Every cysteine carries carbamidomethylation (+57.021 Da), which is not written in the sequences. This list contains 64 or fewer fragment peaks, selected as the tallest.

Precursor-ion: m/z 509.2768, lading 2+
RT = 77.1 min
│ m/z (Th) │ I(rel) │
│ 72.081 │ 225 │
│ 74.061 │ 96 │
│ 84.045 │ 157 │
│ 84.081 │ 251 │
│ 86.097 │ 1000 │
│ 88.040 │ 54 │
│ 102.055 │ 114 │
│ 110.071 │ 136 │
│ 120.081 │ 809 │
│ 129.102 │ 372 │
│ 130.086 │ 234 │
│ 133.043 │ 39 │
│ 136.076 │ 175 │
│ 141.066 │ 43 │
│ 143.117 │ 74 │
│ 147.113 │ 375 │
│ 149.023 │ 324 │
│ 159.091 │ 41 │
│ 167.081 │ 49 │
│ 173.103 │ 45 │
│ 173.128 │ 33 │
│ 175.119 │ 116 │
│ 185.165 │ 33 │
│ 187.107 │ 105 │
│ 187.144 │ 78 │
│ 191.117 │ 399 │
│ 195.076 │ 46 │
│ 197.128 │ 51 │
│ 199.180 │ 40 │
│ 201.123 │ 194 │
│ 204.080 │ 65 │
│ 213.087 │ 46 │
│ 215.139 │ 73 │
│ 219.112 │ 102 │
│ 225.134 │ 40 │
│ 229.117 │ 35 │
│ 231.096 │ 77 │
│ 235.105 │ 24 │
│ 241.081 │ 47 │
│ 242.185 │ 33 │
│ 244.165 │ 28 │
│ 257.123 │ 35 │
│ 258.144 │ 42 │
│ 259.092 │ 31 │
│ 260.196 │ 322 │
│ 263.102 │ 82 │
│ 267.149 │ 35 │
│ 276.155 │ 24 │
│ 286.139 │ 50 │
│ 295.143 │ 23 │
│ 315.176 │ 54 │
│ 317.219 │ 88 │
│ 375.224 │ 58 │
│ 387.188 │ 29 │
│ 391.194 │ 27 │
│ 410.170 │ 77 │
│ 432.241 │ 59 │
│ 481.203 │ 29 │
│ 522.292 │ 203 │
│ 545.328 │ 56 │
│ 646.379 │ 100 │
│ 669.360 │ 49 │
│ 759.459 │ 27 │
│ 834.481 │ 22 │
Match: EELTLDGIK
Confidence: almost certain, 99%
Close rivals: none in contention
Modifications: none
Theoretical neutral mass: 1016.5390 Da
Mass error: +0.1 ppm
Bond coverage: 7 of 8
Precursor neutral mass: 1016.539 Da
Ions assigned: 147.113 [y1], 260.196 [y2], 317.219 [y3], 432.241 [y4], 545.328 [y5], 646.379 [y6], 759.459 [y7], 259.092 [b2], 129.102 [y1-H2O], 130.086 [y1-NH3], 242.185 [y2-H2O], 315.176 [y6-NH3(2+)], 241.081 [b2-H2O], 102.055 [a1], 231.096 [a2], 286.139 [int(LDG)], 387.188 [int(TLDG)], 74.061 [immonium T], 84.045 [immonium E-H2O], 84.081 [immonium K-NH3], 86.097 [immonium L/I], 88.040 [immonium D]

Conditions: The material is from Schistosoma mansoni. Sample conditions: material: male head; time: adult, 45 days after mouse infection; sex: male. Enzyme: trypsin.